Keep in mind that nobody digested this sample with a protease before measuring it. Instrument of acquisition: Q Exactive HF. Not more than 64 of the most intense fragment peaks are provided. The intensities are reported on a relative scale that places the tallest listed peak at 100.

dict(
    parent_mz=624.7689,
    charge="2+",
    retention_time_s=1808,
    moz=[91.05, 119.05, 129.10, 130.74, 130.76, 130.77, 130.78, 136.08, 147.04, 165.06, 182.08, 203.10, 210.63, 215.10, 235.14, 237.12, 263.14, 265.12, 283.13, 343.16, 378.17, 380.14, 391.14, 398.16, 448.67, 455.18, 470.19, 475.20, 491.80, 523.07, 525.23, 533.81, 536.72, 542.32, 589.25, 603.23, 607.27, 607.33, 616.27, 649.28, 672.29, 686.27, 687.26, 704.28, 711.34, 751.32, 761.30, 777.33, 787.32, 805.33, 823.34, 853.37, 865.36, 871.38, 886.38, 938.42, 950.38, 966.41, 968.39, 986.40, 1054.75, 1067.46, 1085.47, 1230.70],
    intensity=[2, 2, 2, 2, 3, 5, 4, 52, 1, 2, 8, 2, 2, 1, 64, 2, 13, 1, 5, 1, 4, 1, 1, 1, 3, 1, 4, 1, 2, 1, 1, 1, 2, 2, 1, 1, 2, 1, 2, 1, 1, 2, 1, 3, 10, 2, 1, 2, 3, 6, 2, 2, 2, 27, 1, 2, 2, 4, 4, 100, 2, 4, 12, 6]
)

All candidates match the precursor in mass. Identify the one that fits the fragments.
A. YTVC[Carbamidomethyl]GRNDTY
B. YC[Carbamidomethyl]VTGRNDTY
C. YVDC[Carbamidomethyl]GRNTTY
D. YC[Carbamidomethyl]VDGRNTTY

The answer is C. The b and y ion matches total 7 for A, 6 for B, 12 for C and 8 for D.

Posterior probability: 99%
Explained peaks: 136.08 -> Y immonium, 182.08 -> y(1), 203.10 -> int. TT, 215.10 -> int. VD, 235.14 -> a(2), 263.14 -> b(2), 265.12 -> y(2)-H2O, 283.13 -> y(2), 378.17 -> b(3), 525.23 -> b(9)-H2O 2+, 711.34 -> y(6), 751.32 -> b(6), 853.37 -> y(7)-H2O, 865.36 -> b(7), 871.38 -> y(7), 938.42 -> a(8), 966.41 -> b(8), 968.39 -> y(8)-H2O, 986.40 -> y(8), 1067.46 -> b(9), 1085.47 -> y(9)